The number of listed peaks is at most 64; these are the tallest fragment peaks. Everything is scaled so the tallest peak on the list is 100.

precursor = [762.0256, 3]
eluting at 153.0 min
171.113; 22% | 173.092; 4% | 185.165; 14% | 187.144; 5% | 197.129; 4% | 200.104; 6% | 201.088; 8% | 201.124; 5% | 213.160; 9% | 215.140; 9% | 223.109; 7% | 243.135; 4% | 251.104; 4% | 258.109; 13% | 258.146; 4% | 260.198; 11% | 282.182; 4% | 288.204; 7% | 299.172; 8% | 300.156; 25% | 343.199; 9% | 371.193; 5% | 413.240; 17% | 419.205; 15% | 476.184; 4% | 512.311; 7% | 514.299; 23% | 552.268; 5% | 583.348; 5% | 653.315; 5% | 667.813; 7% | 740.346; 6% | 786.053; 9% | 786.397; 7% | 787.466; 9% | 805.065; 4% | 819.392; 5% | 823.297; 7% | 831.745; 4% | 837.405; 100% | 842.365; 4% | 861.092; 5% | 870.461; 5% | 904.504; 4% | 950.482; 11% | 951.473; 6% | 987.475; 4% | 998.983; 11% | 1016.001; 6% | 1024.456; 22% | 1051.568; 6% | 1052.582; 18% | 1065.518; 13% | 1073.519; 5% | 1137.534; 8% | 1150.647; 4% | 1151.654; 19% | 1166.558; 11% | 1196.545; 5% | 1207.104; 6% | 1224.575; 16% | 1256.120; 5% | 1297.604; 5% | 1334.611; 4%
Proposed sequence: AVEIVAQEM(ox)MTDLPSTFEEK (prob. 0.90)
Elemental formula: C98H158N22O36S2
Theoretical neutral mass: 2283.0651 Da
Precursor mass error: -4.4 ppm
Cleavages seen: 13 of 19
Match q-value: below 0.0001
Source protein: Sterol carrier protein 2 (Scp2, P32020)
Residues: 251-270
Taxon: Mus musculus
Neutral mass: 2283.055 Da
Residues the ladder does not order: A1-V2, Q7-M9, F17-K20
Matched peaks: 171.113 b2, 185.165 IV-CO internal, 200.104 AQ internal, 213.160 IV internal, 215.140 EI-CO internal, 243.135 EI internal, 258.109 QE internal, 258.146 y2-H2O, 299.172 VAQ internal, 300.156 b3, 413.240 b4, 419.205 y7++, 476.184 AQEM(ox) internal, 512.311 b5, 552.268 y4, 583.348 b6, 653.315 y5, 740.346 y6, 819.392 y7-H2O, 837.405 y7, 842.365 y14-H2O++, 950.482 y8, 987.475 b9, 1065.518 y9, 1166.558 y10, 1297.604 y11, 1334.611 b12

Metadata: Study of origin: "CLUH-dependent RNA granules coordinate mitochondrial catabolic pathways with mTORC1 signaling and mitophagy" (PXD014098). Source organism: Mus musculus. The study asks how the mRNA-binding protein CLUH organises mitochondrial metabolism in liver cells in response to nutrients. Label-free proteomics compared primary hepatocytes from liver-specific Cluh knockout mice and wild-type littermates, under basal glucose-rich medium and after 2 h of HBSS starvation. The sample: material: primary hepatocytes; genotype: liver-specific Cluh knockout. Enzyme: trypsin. Run on Q Exactive, fragmented with HCD.